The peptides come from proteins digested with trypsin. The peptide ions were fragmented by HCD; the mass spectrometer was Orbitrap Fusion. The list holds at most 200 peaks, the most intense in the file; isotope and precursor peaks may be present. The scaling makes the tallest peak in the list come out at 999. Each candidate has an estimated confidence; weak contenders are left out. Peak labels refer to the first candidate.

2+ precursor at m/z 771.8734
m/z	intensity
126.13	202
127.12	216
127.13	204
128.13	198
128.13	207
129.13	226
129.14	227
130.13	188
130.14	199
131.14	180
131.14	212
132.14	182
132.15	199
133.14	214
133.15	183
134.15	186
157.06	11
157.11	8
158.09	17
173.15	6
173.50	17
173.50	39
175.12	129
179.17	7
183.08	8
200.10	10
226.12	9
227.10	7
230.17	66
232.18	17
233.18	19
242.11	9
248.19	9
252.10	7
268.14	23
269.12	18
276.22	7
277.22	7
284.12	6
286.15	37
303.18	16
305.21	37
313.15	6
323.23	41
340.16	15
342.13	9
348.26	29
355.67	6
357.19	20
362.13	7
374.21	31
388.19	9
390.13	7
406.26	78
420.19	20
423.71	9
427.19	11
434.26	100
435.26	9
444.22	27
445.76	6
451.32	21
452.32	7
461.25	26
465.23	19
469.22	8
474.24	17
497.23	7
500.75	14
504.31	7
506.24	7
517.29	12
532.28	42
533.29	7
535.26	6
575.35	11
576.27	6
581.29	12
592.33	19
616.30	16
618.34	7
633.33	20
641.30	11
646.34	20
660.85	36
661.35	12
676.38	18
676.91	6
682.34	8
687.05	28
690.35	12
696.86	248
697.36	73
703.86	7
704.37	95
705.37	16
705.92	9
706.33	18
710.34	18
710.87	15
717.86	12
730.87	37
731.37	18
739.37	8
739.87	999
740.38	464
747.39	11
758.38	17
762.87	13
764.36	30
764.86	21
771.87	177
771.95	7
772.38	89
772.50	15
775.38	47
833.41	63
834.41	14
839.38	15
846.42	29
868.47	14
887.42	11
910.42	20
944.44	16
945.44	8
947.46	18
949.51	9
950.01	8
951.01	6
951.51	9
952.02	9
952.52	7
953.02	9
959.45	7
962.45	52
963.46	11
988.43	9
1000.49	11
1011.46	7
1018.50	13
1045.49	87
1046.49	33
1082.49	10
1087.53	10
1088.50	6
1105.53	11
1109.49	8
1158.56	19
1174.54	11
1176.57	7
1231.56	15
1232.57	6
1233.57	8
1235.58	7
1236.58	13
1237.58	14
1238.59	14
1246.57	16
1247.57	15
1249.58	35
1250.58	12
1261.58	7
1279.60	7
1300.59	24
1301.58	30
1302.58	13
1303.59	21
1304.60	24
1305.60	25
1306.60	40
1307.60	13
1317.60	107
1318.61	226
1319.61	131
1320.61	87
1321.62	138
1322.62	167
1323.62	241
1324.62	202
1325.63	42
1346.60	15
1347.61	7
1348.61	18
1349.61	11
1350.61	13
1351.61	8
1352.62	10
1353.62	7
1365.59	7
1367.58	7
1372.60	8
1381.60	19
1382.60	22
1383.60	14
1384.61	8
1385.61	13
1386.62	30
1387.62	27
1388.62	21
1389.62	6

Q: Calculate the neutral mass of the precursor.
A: 1541.732 Da, calculated as (m/z − 1.00728) × 2.

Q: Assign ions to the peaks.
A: 175.12 (y1) | 303.18 (y2) | 374.21 (y3) | 461.25 (y4) | 532.28 (y5) | 633.33 (y6) | 704.37 (y7) | 833.41 (y8) | 962.45 (y9) | 1109.49 (y10) | 434.26 (b1) | 581.29 (b2) | 710.34 (b3) | 839.38 (b4) | 910.42 (b5) | 1011.46 (b6) | 1082.49 (b7) | 157.11 (y1-H2O) | 158.09 (y1-NH3) | 286.15 (y2-NH3) | 357.19 (y3-NH3) | 444.22 (y4-NH3) | 616.30 (y6-NH3) | 944.44 (y9-H2O) | 1045.49 (y10-CH4SO) | 517.29 (b2-CH4SO) | 646.34 (b3-CH4SO) | 775.38 (b4-CH4SO) | 846.42 (b5-CH4SO) | 947.46 (b6-CH4SO) | 1018.50 (b7-CH4SO) | 1105.53 (b8-CH4SO) | 1176.57 (b9-CH4SO) | 1350.61 (b10-H2O) | 406.26 (a1) | 682.34 (a3) | 739.87 (prec-CH4SO++) | 762.87 (prec-H2O++) | 771.87 (prec++) | 305.21 (cleaved tag) | 126.13 (tag reporter) | 127.12 (tag reporter) | 127.13 (tag reporter) | 128.13 (tag reporter) | 128.13 (tag reporter) | 129.13 (tag reporter) | 129.14 (tag reporter) | 130.13 (tag reporter) | 130.14 (tag reporter) | 131.14 (tag reporter) | 131.14 (tag reporter) | 132.14 (tag reporter) | 132.15 (tag reporter) | 133.14 (tag reporter) | 133.15 (tag reporter) | 134.15 (tag reporter) | 435.26 (b1 M+1) | 533.29 (y5 M+1) | 705.37 (y7 M+1) | 740.38 (prec-CH4SO++ M+1) | 772.38 (prec++ M+1) | 834.41 (y8 M+1) | 963.46 (y9 M+1) | 1046.49 (y10-CH4SO M+1) | 1351.61 (b10-H2O M+1) | 1352.62 (b10-H2O M+2) | 1353.62 (b10-H2O M+3)

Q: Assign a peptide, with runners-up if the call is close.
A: [TMTpro]-EM[Oxidation]EEATASAQR
Assignment confidence: 0.99

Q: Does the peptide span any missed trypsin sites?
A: Zero missed sites.